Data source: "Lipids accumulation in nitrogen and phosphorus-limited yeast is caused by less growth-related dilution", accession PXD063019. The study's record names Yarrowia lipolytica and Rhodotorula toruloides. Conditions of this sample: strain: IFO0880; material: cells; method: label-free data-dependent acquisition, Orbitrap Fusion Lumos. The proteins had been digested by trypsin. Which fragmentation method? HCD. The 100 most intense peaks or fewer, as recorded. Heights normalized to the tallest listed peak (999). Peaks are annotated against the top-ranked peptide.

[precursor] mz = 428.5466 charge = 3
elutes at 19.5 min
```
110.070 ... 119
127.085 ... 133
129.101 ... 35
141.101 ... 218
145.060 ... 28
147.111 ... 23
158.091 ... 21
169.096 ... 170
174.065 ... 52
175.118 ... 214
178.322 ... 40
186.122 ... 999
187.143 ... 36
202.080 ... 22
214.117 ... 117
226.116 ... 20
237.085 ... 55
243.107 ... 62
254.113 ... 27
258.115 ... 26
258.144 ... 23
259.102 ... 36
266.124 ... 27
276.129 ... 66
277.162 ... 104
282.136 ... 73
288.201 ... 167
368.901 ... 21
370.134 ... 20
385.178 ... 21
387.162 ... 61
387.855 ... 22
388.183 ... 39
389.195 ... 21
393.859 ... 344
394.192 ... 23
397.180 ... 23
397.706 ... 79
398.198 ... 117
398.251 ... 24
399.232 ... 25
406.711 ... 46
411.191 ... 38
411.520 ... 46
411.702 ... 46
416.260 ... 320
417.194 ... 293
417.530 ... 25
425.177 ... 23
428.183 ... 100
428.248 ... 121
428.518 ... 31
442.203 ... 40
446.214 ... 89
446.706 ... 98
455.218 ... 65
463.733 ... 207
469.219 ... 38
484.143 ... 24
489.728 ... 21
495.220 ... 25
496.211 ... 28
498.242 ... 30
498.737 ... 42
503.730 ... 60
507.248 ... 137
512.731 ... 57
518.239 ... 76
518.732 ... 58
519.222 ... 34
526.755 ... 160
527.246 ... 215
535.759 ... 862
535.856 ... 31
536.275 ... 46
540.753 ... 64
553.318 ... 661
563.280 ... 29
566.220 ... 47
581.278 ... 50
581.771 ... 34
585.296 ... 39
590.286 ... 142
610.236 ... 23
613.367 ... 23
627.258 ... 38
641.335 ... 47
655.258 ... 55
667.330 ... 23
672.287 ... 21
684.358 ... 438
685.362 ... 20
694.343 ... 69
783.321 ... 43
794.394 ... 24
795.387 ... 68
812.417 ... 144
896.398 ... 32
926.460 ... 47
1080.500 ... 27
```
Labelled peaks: 175.12: y1 +R; 288.20: y2 +I; 416.26: y3 +Q; 553.32: y4 +H; 277.16: y4++; 684.36: y5 +M; 812.42: y6 +Q; 406.71: y6++; 926.46: y7 +N; 463.73: y7++; 507.25: y8++ +S; 535.76: y9++ +G; 585.30: y10++ +V; 214.12: b2 +NV; 158.09: y1-NH3; 398.25: y3-H2O; 399.23: y3-NH3; 667.33: y5-NH3; 795.39: y6-NH3; 398.20: y6-NH3++; 455.22: y7-NH3++; 498.24: y8-H2O++; 498.74: y8-NH3++; 526.76: y9-H2O++; 527.25: y9-NH3++; 254.11: b3-NH3; 186.12: a2; 145.06: internal-GS; 202.08: internal-SN; 243.11: internal-NQ; 259.10: internal-GSN; 266.12: internal-HQ; 387.16: internal-GSNQ; 110.07: imm(H); 685.36: y5 13C
Suggested sequence: NVGSNQMHQIR (very high, 99%)
Molecular formula: C51H86N20O17S; Precursor mass error: -1.6 ppm; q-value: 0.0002; Precursor neutral mass: 1282.618 Da; Peptide ends: one end was not made by the enzyme; Residues whose order the peaks leave open: none